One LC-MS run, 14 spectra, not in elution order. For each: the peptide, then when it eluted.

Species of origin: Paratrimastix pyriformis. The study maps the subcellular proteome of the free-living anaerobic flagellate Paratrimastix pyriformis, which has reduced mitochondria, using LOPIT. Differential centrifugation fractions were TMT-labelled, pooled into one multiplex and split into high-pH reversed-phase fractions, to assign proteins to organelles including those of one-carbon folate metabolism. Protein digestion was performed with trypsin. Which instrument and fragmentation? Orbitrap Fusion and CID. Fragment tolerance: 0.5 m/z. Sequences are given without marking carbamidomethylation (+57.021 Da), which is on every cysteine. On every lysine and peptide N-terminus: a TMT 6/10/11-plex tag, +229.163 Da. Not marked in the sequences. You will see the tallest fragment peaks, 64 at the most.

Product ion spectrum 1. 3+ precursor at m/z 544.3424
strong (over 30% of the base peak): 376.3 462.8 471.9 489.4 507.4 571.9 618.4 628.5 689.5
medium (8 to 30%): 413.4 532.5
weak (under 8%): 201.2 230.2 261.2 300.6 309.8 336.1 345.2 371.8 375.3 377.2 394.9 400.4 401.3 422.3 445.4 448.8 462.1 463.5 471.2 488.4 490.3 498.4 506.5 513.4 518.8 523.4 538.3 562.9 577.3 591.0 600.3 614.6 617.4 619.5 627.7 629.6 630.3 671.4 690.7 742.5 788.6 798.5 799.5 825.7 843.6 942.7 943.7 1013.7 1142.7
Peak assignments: 376.3: y1 +K; 489.4: y2 +I; 618.4: y3 +E; 689.5: y4 +A; 345.2: y4 2+; 394.9: y5 2+ +V; 614.6: b4; 742.5: b6 +GA; 843.6: b7 +T; 422.3: b7 2+; 942.7: b8 +V; 471.9: b8 2+; 507.4: b9 2+ +A; 1142.7: b10 +E; 571.9: b10 2+; 628.5: b11 2+ +I; 413.4: b7-H2O 2+; 462.8: b8-H2O 2+; 498.4: b9-H2O 2+; 562.9: b10-H2O 2+; 377.2: y1 isotope; 490.3: y2 isotope; 943.7: b8 isotope
Proposed peptide: VALTGATVAEIK (near certain)
tR = 105.7 min

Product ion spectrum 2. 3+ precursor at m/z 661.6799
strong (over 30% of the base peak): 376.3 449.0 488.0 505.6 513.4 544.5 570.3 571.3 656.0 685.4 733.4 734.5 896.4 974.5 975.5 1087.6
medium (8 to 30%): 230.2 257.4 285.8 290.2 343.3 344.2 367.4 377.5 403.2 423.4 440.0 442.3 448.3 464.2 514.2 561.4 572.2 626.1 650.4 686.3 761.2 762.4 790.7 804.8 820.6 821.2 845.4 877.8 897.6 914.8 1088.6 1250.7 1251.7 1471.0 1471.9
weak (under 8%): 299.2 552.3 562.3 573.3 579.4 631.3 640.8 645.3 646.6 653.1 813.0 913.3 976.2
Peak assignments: 376.3: y1 +K; 513.4: y2 +H; 257.4: y2 2+; 570.3: y3 +G; 285.8: y3 2+; 733.4: y4 +Y; 367.4: y4 2+; 896.4: y5 +Y; 449.0: y5 2+; 505.6: y6 2+ +L; 820.6: y11 2+; 344.2: b1 +N; 685.4: b4 +PMI; 343.3: b4 2+; 845.4: b5 +C; 974.5: b6 +E; 488.0: b6 2+; 1087.6: b7 +L; 544.5: b7 2+; 1250.7: b8 +Y; 626.1: b8 2+; 804.8: b11 2+ +YGH; 552.3: y3-H2O; 640.8: y8-H2O 2+; 656.0: p-H2O 3+; 377.5: y1 isotope; 514.2: y2 isotope; 571.3: y3 isotope; 686.3: b4 isotope; 734.5: y4 isotope; 897.6: y5 isotope; 975.5: b6 isotope; 1088.6: b7 isotope
Proposed peptide: NPMICELYYGHK (near certain)
tR = 94.8 min

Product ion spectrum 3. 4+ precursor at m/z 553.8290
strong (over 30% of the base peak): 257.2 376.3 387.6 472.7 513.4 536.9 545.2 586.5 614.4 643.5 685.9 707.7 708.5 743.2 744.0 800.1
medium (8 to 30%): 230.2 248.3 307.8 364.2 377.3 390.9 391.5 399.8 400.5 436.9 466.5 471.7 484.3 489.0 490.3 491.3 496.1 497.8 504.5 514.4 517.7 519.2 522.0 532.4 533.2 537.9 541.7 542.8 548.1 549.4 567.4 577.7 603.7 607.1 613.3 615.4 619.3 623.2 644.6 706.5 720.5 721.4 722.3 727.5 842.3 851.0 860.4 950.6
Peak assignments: 376.3: y1 +K; 513.4: y2 +H; 257.2: y2 2+; 614.4: y3 +T; 727.5: y4 +L; 720.5: y11 2+; 387.6: b3 2+ +KAD; 436.9: b4 2+ +V; 472.7: b5 2+ +A; 536.9: b6 2+ +E; 586.5: b7 2+ +V; 643.5: b8 2+ +N; 707.7: b9 2+ +E; 800.1: b11 2+ +AL; 377.3: y1 isotope; 514.4: y2 isotope; 615.4: y3 isotope
Proposed peptide: KADVAEVNEALTHK (near certain)
tR = 78.9 min

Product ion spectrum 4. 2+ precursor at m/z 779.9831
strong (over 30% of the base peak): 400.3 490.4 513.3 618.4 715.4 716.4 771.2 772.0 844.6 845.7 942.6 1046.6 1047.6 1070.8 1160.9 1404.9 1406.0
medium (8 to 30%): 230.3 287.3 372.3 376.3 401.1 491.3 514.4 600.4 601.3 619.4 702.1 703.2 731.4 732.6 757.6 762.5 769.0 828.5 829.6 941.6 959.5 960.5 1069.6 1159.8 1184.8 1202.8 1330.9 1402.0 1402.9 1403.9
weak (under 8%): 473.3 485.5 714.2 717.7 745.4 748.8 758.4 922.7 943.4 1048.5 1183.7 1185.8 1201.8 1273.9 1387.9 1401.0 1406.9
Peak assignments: 376.3: y1 +K; 490.4: y2 +N; 618.4: y3 +Q; 731.4: y4 +L; 844.6: y5 +L; 959.5: y6 +D; 1046.6: y7 +S; 1159.8: y8 +I; 287.3: b1 +G; 400.3: b2 +I; 513.3: b3 +I; 600.4: b4 +S; 715.4: b5 +D; 828.5: b6 +L; 941.6: b7 +L; 1069.6: b8 +Q; 1183.7: b9 +N; 473.3: y2-NH3; 601.3: y3-NH3; 942.6: y6-NH3; 372.3: a2; 485.5: a3; 771.2: p-H2O 2+; 491.3: y2 isotope; 619.4: y3 isotope; 943.4: y6-NH3 isotope
Proposed peptide: GIISDLLQNK (near certain)
tR = 127.1 min

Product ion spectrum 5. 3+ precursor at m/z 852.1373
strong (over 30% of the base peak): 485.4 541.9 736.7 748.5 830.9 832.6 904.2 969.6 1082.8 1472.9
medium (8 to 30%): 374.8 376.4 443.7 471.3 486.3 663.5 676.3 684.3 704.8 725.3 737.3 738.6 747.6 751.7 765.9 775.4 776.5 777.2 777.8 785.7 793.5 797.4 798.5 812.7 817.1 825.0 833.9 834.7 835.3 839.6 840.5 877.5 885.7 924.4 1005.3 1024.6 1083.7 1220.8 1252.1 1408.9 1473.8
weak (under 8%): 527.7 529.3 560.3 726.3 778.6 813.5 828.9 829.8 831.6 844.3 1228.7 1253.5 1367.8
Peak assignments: 376.4: y1 +K; 748.5: y4 +PQM(ox); 374.8: y4 2+; 877.5: y5 +E; 1024.6: y6 +F; 1228.7: y8 +GF; 1472.9: y10 +PF; 736.7: y10 2+; 793.5: y11 2+ +I; 775.4: b5; 832.6: b6 +G; 969.6: b7 +H; 485.4: b7 2+; 1082.8: b8 +I; 541.9: b8 2+; 765.9: b12 2+; 839.6: b13 2+ +F; 904.2: b14 2+ +E; 747.6: a5; 676.3: y15 3+ or b4; 1083.7: b8 isotope; 1473.8: y10 isotope
Proposed peptide: SVIFVGHIPFGFFEPQM(ox)K (near certain)
tR = 145.1 min

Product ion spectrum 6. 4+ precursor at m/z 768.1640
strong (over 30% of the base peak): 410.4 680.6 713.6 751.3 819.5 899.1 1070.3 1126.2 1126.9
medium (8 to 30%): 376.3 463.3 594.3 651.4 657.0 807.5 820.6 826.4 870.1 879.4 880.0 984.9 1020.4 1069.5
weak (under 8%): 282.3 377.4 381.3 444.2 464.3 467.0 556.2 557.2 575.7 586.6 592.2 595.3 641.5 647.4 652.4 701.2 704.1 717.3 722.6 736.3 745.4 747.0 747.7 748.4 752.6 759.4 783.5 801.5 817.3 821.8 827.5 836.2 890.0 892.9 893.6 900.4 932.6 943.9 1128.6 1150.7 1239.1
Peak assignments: 376.3: y1 +K; 463.3: y2 +S; 594.3: y3 +M; 651.4: y4 +G; 722.6: y5 +A; 819.5: y6 +P; 410.4: y6 2+; 932.6: y7 +L; 657.0: y11 2+; 879.4: b12 2+; 984.9: b14 2+ +PI; 1020.4: b15 2+ +A; 1069.5: b16 2+ +V; 1126.2: b17 2+ +L; 801.5: y6-H2O; 745.4: b6-H2O; 377.4: y1 isotope; 464.3: y2 isotope; 595.3: y3 isotope; 652.4: y4 isotope; 820.6: y6 isotope
Proposed peptide: GGAFNSCLM(ox)GCKPIAVLPAGMSK (near certain)
tR = 115.0 min

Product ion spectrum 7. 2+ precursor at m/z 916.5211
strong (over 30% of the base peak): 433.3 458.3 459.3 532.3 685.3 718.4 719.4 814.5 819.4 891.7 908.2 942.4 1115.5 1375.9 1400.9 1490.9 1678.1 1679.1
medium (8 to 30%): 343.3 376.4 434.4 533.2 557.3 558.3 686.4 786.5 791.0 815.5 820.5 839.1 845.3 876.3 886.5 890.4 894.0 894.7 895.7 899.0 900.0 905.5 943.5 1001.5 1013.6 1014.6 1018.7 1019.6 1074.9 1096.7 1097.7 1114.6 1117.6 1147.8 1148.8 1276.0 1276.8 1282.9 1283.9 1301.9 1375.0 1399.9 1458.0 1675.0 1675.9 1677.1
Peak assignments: 376.4: y1 +K; 433.3: y2 +G; 532.3: y3 +V; 718.4: y4 +W; 819.4: y5 +T; 890.4: y6 +A; 1018.7: y7 +Q; 1147.8: y8 +E; 1375.0: y10 +VQ; 343.3: b1 +I; 458.3: b2 +D; 557.3: b3 +V; 685.3: b4 +Q; 814.5: b5 +E; 942.4: b6 +Q; 1013.6: b7 +A; 1114.6: b8 +T; 1399.9: b10 +WV; 1001.5: y7-NH3; 1096.7: b8-H2O; 1097.7: b8-NH3; 786.5: a5; 434.4: y2 isotope; 459.3: b2 isotope; 533.2: y3 isotope; 815.5: b5 isotope; 820.5: y5 isotope; 943.5: b6 isotope; 1019.6: y7 isotope
Proposed peptide: IDVQEQATWVGK (near certain)
tR = 106.9 min

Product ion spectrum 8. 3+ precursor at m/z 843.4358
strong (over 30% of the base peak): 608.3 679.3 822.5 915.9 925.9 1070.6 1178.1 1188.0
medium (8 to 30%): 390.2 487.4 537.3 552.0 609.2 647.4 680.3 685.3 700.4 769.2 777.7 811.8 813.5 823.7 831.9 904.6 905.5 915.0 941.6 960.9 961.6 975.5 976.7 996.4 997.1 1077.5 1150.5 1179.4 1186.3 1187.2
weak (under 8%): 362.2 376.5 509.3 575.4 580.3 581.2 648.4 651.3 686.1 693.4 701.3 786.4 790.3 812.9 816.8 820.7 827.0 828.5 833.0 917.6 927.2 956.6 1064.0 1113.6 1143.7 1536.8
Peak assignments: 647.4: y5; 487.4: y8 2+ +LGR; 552.0: y9 2+ +E; 693.4: y12 2+ +GPE; 777.7: y14 2+ +PA; 925.9: y18 2+; 960.9: y19 2+ +A; 996.4: y20 2+ +A; 390.2: b1 +C; 537.3: b2 +F; 608.3: b3 +A; 679.3: b4 +A; 904.6: b7 +PAG; 975.5: b8 +A; 1143.7: b10 +PA; 941.6: b17 2+; 1113.6: b20 2+ +PFV; 786.4: y6-NH3; 956.6: y8-NH3; 1536.8: y14-NH3; 362.2: a1; 509.3: a2; 580.3: a3; 651.3: a4; 609.2: b3 isotope; 648.4: y5 isotope; 680.3: b4 isotope
Proposed peptide: CFAAPAGAPAGPEELGRPFVER (near certain)
tR = 104.5 min

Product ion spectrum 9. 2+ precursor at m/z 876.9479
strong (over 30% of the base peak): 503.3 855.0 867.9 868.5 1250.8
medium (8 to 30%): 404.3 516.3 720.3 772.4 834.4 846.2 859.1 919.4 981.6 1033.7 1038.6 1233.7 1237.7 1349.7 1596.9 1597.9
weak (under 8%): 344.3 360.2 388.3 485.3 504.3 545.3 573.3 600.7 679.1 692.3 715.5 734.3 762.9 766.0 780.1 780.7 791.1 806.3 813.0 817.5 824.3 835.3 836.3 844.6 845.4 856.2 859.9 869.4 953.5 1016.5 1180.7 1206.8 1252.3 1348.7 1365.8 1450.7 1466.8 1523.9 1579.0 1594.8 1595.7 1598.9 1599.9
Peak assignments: 404.3: y3 +TQR; 503.3: y4 +V; 715.5: y6 +PD; 772.4: y7 +G; 919.4: y8 +F; 1033.7: y9 +N; 1180.7: y10 +F; 1237.7: y11 +G; 1365.8: y12 +Q; 1466.8: y13 +T; 388.3: b2 +GT; 516.3: b3 +Q; 573.3: b4 +G; 720.3: b5 +F; 834.4: b6 +N; 981.6: b7 +F; 1038.6: b8 +G; 1250.8: b10 +PD; 1349.7: b11 +V; 1450.7: b12 +T; 1579.0: b13 +Q; 485.3: y4-H2O; 1016.5: y9-NH3; 1348.7: y12-NH3; 817.5: b6-NH3; 1233.7: b10-NH3; 360.2: a2; 545.3: a4; 867.9: p-H2O 2+; 504.3: y4 isotope; 835.3: b6 isotope
Proposed peptide: GTQGFNFGPDVTQR (near certain)
tR = 92.6 min

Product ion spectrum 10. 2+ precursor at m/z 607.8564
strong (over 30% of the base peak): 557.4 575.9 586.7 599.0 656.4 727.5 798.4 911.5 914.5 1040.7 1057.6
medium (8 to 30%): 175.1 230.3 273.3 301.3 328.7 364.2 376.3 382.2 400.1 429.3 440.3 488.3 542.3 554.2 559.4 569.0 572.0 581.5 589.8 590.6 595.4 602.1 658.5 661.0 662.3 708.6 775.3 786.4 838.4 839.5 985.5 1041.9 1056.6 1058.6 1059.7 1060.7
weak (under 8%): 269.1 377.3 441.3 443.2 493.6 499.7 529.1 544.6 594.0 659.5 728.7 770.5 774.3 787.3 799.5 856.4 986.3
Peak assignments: 175.1: y1 +R; 488.3: y4 +ALE; 559.4: y5 +A; 658.5: y6 +V; 786.4: y7 +Q; 914.5: y8 +Q; 301.3: b1 +A; 429.3: b2 +Q; 557.4: b3 +Q; 656.4: b4 +V; 727.5: b5 +A; 798.4: b6 +A; 911.5: b7 +L; 1040.7: b8 +E; 542.3: y5-NH3; 273.3: a1; 770.5: a6; 599.0: p-H2O 2+; 659.5: y6 isotope; 787.3: y7 isotope; 799.5: b6 isotope
Proposed peptide: AQQVAALER (near certain)
tR = 59.7 min

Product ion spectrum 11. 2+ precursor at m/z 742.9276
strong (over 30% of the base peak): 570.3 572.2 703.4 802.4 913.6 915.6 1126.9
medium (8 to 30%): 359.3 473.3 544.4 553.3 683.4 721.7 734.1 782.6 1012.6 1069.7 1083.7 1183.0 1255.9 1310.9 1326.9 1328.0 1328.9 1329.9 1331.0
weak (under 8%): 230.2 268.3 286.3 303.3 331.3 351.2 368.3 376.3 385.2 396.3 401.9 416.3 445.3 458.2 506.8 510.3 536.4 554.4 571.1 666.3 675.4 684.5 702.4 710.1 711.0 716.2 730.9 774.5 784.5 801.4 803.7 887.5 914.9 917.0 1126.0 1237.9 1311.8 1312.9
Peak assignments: 303.3: y2 +QR; 570.3: y5 +PAV; 683.4: y6 +I; 782.6: y7 +V; 913.6: y8 +M; 1069.7: y10 +GV; 1126.9: y11 +G; 359.3: b1 +E; 416.3: b2 +G; 572.2: b4 +GV; 703.4: b5 +M; 802.4: b6 +V; 915.6: b7 +I; 1083.7: b9 +PA; 1310.9: b11 +VQ; 286.3: y2-NH3; 385.2: y3-NH3; 553.3: y5-NH3; 784.5: b6-H2O; 331.3: a1; 445.3: a3; 544.4: a4; 675.4: a5; 774.5: a6; 887.5: a7; 473.3: y4 or b3; 1012.6: y9 or b8; 734.1: p-H2O 2+; 571.1: y5 isotope; 684.5: y6 isotope; 1311.8: b11 isotope
Proposed peptide: EGGVMVIPAVQR (near certain)
tR = 95.4 min

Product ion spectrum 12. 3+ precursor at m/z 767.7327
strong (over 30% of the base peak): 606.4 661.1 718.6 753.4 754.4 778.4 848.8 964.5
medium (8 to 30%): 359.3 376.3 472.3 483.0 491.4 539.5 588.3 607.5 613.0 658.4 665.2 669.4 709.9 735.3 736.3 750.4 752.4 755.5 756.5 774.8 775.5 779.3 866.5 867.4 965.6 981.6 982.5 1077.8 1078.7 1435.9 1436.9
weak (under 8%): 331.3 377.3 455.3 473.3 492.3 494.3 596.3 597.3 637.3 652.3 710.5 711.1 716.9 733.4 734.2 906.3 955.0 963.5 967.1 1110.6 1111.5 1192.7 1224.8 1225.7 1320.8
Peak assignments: 376.3: y1 +K; 491.4: y2 +D; 606.4: y3 +D; 753.4: y4 +F; 866.5: y5 +I; 981.6: y6 +D; 1110.6: y7 +E; 613.0: y8 2+ +N; 669.4: y9 2+ +L; 331.3: b1 +T; 494.3: b2 +Y; 665.2: b4 +GN; 778.4: b5 +L; 964.5: b6 +W; 483.0: b6 2+; 1077.8: b7 +L; 539.5: b7 2+; 596.3: b8 2+ +N; 1320.8: b9 +E; 661.1: b9 2+; 718.6: b10 2+ +D; 774.8: b11 2+ +I; 848.8: b12 2+ +F; 906.3: b13 2+ +D; 359.3: y1-NH3; 588.3: y3-H2O; 492.3: y2 isotope; 607.5: y3 isotope; 754.4: y4 isotope; 779.3: b5 isotope; 982.5: y6 isotope; 1078.7: b7 isotope; 1111.5: y7 isotope
Proposed peptide: TYGNLWLNEDIFDDK (near certain)
tR = 146.5 min

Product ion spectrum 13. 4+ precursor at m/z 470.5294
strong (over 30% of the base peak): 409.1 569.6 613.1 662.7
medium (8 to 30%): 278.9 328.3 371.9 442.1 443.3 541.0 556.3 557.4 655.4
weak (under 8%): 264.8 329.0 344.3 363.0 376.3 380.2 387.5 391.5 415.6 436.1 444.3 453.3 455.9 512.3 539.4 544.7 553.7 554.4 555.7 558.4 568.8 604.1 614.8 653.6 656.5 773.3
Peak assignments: 773.3: y4; 455.9: y5 2+ +H; 541.0: y7 2+ +GL; 569.6: y8 2+ +G; 380.2: y8 3+; 613.1: y9 2+ +S; 409.1: y9 3+; 662.7: y10 2+ +V; 344.3: b1 +N; 443.3: b2 +V; 556.3: b3 +L; 278.9: b3 2+; 655.4: b4 +V; 328.3: b4 2+; 371.9: b5 2+ +S; 444.3: b2 isotope; 557.4: b3 isotope; 656.5: b4 isotope
Proposed peptide: NVLVSGGLHPHYK (near certain)
tR = 68.5 min

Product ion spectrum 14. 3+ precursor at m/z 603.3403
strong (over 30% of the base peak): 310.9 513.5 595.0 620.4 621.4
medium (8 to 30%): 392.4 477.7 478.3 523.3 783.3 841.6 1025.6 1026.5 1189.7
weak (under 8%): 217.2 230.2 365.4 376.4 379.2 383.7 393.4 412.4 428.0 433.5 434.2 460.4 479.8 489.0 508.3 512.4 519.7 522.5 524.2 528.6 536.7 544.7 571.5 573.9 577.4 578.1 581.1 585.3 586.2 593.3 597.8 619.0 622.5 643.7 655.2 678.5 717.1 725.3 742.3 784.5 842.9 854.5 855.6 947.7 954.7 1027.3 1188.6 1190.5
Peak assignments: 376.4: y1 +K; 523.3: y2 +F; 620.4: y3 +P; 310.9: y3 2+; 783.3: y4 +Y; 392.4: y4 2+; 854.5: y5 +A; 428.0: y5 2+; 841.6: b5; 954.7: b6 +L; 477.7: b6 2+; 1025.6: b7 +A; 513.5: b7 2+; 1188.6: b8 +Y; 595.0: b8 2+; 643.7: b9 2+ +P; 524.2: y2 isotope; 621.4: y3 isotope; 784.5: y4 isotope; 855.6: y5 isotope
Proposed peptide: YDFSVLAYPFK (near certain)
tR = 148.3 min